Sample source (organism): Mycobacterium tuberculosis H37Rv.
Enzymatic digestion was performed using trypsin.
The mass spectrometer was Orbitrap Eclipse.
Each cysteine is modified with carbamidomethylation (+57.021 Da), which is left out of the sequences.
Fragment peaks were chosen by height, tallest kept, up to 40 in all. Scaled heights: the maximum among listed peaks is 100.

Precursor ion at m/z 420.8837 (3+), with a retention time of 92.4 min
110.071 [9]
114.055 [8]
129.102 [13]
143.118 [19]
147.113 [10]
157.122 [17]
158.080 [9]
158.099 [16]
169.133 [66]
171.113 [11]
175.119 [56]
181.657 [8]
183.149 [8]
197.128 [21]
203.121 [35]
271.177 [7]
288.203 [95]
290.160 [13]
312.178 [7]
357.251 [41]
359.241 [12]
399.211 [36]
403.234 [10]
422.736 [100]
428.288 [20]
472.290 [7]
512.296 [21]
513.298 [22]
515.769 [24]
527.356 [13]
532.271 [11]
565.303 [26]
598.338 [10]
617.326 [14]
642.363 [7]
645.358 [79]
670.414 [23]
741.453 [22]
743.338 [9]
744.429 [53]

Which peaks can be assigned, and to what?
175.119,y1 +R
288.203,y2 +I
359.241,y3 +A
617.326,y5 +EE
422.736,y7^2 +AR
515.769,y9^2 +AD
565.303,y10^2 +V
271.177,y2-17
203.121,a2

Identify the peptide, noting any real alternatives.
MVADAREEAIR (0.99)
Probable second peptide in the scan: VALEAPLK/2 at m/z 420.76, with y1 147.113, b2 171.113, y3 357.251, y4 428.288, y6 670.414, y7 741.453